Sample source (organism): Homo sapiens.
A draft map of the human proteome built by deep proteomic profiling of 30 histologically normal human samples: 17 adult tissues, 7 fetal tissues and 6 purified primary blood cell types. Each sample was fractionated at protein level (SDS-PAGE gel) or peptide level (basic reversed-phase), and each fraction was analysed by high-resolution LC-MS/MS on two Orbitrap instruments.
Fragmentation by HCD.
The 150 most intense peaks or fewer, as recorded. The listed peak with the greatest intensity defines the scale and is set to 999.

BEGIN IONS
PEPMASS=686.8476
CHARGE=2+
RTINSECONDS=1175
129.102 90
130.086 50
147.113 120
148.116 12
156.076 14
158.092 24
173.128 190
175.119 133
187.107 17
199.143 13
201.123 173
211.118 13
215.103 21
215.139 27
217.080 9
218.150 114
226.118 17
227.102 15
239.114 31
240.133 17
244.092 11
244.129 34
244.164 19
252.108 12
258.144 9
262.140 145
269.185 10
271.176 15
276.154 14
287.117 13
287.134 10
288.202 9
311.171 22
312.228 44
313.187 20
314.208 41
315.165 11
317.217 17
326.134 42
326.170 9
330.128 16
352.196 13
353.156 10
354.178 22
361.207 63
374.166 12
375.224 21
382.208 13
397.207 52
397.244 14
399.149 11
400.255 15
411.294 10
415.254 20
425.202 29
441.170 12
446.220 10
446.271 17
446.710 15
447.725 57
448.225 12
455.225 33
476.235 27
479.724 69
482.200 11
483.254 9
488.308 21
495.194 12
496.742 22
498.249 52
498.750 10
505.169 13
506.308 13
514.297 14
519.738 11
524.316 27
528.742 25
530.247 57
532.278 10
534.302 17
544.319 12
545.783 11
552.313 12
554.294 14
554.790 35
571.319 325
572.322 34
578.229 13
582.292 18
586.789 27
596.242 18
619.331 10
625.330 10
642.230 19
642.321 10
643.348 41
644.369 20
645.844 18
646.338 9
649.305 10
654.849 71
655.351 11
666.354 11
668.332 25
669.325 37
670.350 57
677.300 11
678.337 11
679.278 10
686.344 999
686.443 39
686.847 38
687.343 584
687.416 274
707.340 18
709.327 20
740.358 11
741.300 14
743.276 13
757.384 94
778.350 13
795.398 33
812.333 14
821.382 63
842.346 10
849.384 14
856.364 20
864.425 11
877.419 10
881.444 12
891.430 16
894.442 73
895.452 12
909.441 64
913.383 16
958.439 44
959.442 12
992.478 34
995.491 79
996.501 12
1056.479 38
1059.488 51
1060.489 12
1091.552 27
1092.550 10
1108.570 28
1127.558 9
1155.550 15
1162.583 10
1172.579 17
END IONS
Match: SLLTHNENM(ox)VAK
Est. probability: 99%
Formula: C57H97N17O20S | Error: -0.7 ppm | Share of listed intensity explained: 37% | Bond coverage: 10 of 11 | Organism: Homo sapiens | Precursor neutral mass: 1371.681 Da | Stretches of unproven order: S1-L2
Ions assigned: 129.10 is y1-H2O, 130.09 is y1-NH3, 147.11 is y1, 148.12 is y1 isotope, 173.13 is a2, 201.12 is b2, 218.15 is y2, 314.21 is b3, 317.22 is y3, 352.20 is LTH internal, 353.16 is THN internal, 397.24 is b4-H2O, 400.26 is y4-CH4SO, 415.25 is b4, 446.22 is b8-H2O 2+, 446.71 is b8-NH3 2+, 447.73 is y8-CH4SO 2+, 448.23 is y8-CH4SO 2+ isotope, 455.23 is b8 2+, 479.72 is y8 2+, 482.20 is THNE internal, 495.19 is HNEN internal, 498.25 is y9-CH4SO 2+, 498.75 is y9-CH4SO 2+ isotope, 505.17 is NENM(ox) internal, 514.30 is y5-CH4SO, 519.74 is b9-H2O 2+, 524.32 is a5, 528.74 is b9 2+, 530.25 is y9 2+, 534.30 is b5-H2O, 552.31 is b5, 554.79 is y10-CH4SO 2+, 586.79 is y10 2+, 654.85 is precursor-CH4SO 2+, 655.35 is precursor-CH4SO 2+ isotope, 666.35 is b6, 678.34 is precursor-NH3 2+, 686.85 is precursor 2+, 707.34 is y6, 757.38 is y7-CH4SO, 795.40 is b7, 821.38 is y7, 881.44 is a8, 891.43 is b8-H2O, 894.44 is y8-CH4SO, 895.45 is y8-CH4SO isotope, 909.44 is b8, 958.44 is y8, 959.44 is y8 isotope, 992.48 is b9-CH4SO, 995.49 is y9-CH4SO, 996.50 is y9-CH4SO isotope, 1056.48 is b9, 1059.49 is y9, 1060.49 is y9 isotope, 1091.55 is b10-CH4SO, 1092.55 is b10-CH4SO isotope, 1108.57 is y10-CH4SO, 1155.55 is b10, 1162.58 is b11-CH4SO, 1172.58 is y10